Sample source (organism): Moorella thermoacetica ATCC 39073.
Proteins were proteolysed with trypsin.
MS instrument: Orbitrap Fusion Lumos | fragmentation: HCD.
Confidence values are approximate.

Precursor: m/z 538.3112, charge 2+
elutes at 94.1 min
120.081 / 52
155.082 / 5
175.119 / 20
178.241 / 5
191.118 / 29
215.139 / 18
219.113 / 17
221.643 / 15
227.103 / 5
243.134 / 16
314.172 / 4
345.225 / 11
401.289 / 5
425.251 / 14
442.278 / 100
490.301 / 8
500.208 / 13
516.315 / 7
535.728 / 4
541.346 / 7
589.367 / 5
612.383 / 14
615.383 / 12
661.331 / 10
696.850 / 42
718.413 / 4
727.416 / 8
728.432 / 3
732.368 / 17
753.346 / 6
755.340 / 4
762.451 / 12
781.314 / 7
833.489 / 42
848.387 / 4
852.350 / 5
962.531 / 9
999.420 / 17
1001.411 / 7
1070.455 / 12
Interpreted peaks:
120.081: Imm-F
833.489: y7
175.119: y1
215.139: a2
243.134: b2
762.451: y6
615.383: y5
962.531: y8
516.315: y4
401.289: y3
314.172: b3
Candidate sequences:
- LEAFVDLLR (0.99)
Modifications: none; Mass error: +0.5 ppm; Explained intensity: 33%; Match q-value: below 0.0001; Stretches of unproven order: none